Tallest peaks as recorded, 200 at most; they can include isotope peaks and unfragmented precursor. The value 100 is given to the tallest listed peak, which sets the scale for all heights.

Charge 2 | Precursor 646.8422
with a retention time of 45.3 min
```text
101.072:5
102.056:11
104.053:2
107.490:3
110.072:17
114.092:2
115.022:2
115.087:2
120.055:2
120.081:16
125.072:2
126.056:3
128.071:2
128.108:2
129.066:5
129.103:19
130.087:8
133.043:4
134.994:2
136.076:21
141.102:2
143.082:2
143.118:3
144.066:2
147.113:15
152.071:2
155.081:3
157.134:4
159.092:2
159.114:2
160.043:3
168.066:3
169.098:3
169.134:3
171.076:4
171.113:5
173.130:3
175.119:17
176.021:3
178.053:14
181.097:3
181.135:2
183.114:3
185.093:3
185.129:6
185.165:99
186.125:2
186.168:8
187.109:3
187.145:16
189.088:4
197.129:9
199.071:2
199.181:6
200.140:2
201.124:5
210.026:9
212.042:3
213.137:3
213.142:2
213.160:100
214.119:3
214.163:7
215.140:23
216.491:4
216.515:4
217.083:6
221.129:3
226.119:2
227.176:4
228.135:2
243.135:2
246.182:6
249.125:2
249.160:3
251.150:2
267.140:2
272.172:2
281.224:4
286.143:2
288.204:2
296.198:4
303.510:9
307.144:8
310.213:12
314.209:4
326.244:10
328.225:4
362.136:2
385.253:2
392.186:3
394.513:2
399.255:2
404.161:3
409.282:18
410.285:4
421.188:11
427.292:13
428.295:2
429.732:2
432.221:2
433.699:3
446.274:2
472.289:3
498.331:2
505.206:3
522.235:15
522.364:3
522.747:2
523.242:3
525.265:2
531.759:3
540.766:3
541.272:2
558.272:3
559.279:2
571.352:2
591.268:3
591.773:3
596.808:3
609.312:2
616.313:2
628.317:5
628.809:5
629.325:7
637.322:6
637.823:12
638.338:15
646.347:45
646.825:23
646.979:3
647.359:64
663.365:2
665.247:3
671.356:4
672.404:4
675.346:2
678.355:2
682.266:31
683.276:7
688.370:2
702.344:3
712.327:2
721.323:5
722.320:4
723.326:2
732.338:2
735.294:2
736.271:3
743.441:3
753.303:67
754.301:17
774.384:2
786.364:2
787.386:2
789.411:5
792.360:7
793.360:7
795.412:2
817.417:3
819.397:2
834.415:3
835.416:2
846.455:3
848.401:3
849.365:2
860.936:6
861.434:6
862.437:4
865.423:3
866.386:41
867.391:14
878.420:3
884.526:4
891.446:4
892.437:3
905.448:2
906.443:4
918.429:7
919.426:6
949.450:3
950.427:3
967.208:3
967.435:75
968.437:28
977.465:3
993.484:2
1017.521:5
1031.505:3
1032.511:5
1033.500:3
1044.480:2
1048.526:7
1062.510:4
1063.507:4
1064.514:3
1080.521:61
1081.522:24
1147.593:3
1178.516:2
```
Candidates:
#1 VIITLAC[+57.0215]TNC[+57.0215]K: very high, 99%
Chemical formula: C54H97N15O17S2; Calculated monoisotopic mass: 1291.6628 Da; Mass error: +5.4 ppm; Intensity explained: 54%; Precursor neutral mass: 1291.670 Da; Order taken from the database: V1-I2
Fragment matches: y1-H2O at 129.103; y1-NH3 at 130.087; imm C(cam) at 133.043; y1 at 147.113; int. LA-CO at 157.134; int. LA at 185.129; a2 at 185.165; a2 iso1 at 186.168; int. IT-CO at 187.145; int. IT-H2O at 197.129; int. II-CO at 199.181; b2 at 213.160; b2 iso1 at 214.163; int. IT at 215.140; int. II at 227.176; y2 at 307.144; int. IIT-H2O at 310.213; b3 at 326.244; int. IIT at 328.225; y3-NH3 at 404.161; b4-H2O at 409.282; b4-H2O iso1 at 410.285; y3 at 421.188; b4 at 427.292; b4 iso1 at 428.295; y7^2 at 433.699; y4-NH3 at 505.206; y4 at 522.235; b5-H2O at 522.364; y4 iso1 at 523.242; y9-H2O^2 at 531.759; y9^2 at 540.766; y9^2 iso1 at 541.272; y5 at 682.266; y6-H2O at 735.294; y6-NH3 at 736.271; y6 at 753.303; y6 iso1 at 754.301; y7-NH3 at 849.365; y7 at 866.386; y7 iso1 at 867.391; y8 at 967.435; y8 iso1 at 968.437; y9-H2O at 1062.510; y9-H2O iso1 at 1063.507; y9-H2O iso2 at 1064.514; y9 at 1080.521; y9 iso1 at 1081.522

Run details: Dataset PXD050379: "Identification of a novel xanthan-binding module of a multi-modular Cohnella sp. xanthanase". Source organism: Cohnella sp. Sample details: strain: 56 VKM B-36720; genome: JAZDQE000000000; material: culture supernatant (secretome); extract: in-gel tryptic digest. The peptides come from proteins digested with trypsin. Acquisition details: instrument Q Exactive HF, fragmentation HCD.